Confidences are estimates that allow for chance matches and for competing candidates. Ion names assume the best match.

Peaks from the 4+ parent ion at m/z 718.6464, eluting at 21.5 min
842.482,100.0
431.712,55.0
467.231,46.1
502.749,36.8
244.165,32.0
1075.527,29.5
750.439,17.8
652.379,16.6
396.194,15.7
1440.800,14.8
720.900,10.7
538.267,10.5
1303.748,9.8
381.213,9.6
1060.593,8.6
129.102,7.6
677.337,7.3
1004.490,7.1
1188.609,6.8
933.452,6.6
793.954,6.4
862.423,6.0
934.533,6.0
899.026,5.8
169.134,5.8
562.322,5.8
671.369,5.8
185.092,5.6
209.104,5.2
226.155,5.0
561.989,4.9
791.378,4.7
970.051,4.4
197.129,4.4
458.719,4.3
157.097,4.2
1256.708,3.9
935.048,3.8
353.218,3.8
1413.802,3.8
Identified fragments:
- y(2), 244.165
- y(13), 1303.748
- y(13)²⁺, 652.379
- y(15)²⁺, 750.439
- y(16)²⁺, 793.954
- y(17)²⁺, 842.482
- y(17)³⁺, 561.989
- y(18)²⁺, 899.026
- y(19)²⁺, 934.533
- y(20)²⁺, 970.051
- b(2), 209.104
- b(7), 677.337
- b(8), 791.378
- b(8)²⁺, 396.194
- b(9), 862.423
- b(9)²⁺, 431.712
- b(10), 933.452
- b(10)²⁺, 467.231
- b(11), 1004.490
- b(11)²⁺, 502.749
- b(12), 1075.527
- b(12)²⁺, 538.267
- b(13), 1188.609
- y(1)-H2O, 129.102
- y(2)-H2O, 226.155
- b(10)-NH3²⁺, 458.719
- PS-CO internal, 157.097
- PV-CO internal, 169.134
- PS internal, 185.092
- PV internal, 197.129
- AAIP internal, 353.218
- PSPV internal, 381.213
- y(17)³⁺ M+1, 562.322
Putative peptide: HAPATAQNAAAAIPSPVPATRPAQAPAVPK [fairly confident, 90%]
Modifications: none
Chemical formula: C127H207N39O37
Theoretical neutral mass: 2870.5515 Da
Precursor mass error: +1.7 ppm
Cleavages seen: 12 of 29
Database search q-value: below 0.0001
Protein's organism: Akkermansia muciniphila
Neutral mass: 2870.556 Da

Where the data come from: The sample originates from Akkermansia muciniphila ATCC BAA-835. Sample conditions: strain: MucT (ATCC BAA-835); material: cells; medium: basal medium; treatment: vehicle control; time: 21 h. Digestion: trypsin. Spectra were acquired by HCD fragmentation; the instrument was Orbitrap Exploris 480.